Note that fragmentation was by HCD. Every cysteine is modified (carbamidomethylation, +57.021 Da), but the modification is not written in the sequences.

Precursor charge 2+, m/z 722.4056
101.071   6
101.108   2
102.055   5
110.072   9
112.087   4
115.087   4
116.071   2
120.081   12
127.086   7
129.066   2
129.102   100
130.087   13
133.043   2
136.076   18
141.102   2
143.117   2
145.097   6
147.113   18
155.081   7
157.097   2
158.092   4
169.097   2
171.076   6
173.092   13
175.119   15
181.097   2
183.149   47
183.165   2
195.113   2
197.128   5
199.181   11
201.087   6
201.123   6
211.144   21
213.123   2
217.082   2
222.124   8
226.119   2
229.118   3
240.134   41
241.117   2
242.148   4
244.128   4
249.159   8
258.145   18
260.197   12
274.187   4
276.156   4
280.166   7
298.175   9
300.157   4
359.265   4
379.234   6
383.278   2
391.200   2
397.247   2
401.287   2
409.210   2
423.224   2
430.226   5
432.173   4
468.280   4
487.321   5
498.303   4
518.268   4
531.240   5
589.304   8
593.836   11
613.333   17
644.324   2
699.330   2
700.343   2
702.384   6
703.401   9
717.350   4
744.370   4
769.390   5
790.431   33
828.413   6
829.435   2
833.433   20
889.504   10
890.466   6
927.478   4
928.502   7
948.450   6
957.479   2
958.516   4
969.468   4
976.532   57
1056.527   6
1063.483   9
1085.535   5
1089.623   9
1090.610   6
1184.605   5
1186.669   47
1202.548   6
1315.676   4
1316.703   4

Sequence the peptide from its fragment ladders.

The precursor ion at m/z 722.4056 carries charge 2+, so its neutral mass is 1442.797 Da.

Take water plus a proton (19.018) as the start and read the y series from the C-terminus:
y1 147.113: +128.095 = K
y2 260.197: +113.084 = L/I
y3 359.265: +99.068 = V
y4 487.321: +128.056 = Q
y6 703.401: +216.080 = a mass that would fit D + T, or E + S
y7 790.431: +87.030 = S
y8 889.504: +99.073 = V
y9 976.532: +87.028 = S
y10 1089.623: +113.091 = L/I
y11 1186.669: +97.046 = P
From the final y ion to the whole peptide (MH+): 257.13 = a mass that would fit A + W, or E + K, or R + T

Stepping through the b ions from the N-terminus, beginning from a proton (1.007):
b2 258.145: +257.138 = a mass that would fit E + K, or R + T
b4 468.280: +210.135 = a mass that would fit L/I + P
b ion 957.479: +489.199 = an unassigned stretch
b ion 1085.535: +128.056 = Q
b ion 1184.605: +99.070 = V
Final b -> MH+ less water: 241.19 = a mass that would fit K + L/I

Result: <gap 257.138>PLSVS<gap 216.080>QVLK, incomplete where a mass is shown. Each L may be isoleucine.

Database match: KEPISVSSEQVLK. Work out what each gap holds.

257.138 = KE (calculated 257.138)
216.080 = SE (calculated 216.075)
Calculated mass 1442.798 Da; observed 1442.797 Da.

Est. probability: 0.99
Identified fragments: 147.113: y1, 260.197: y2, 359.265: y3, 487.321: y4, 703.401: y6, 790.431: y7, 889.504: y8, 976.532: y9, 1089.623: y10, 1186.669: y11, 593.836: y11²⁺, 258.145: b2, 468.280: b4, 957.479: b9, 1085.535: b10, 1184.605: b11, 129.102: y1-H2O, 130.087: y1-NH3, 958.516: y9-H2O, 240.134: b2-H2O, 241.117: b2-NH3, 101.108: a1, 280.166: int PIS-H2O, 298.175: int PIS, 397.247: int PISV, 432.173: int SSEQ, 101.071: Q immonium, 102.055: E immonium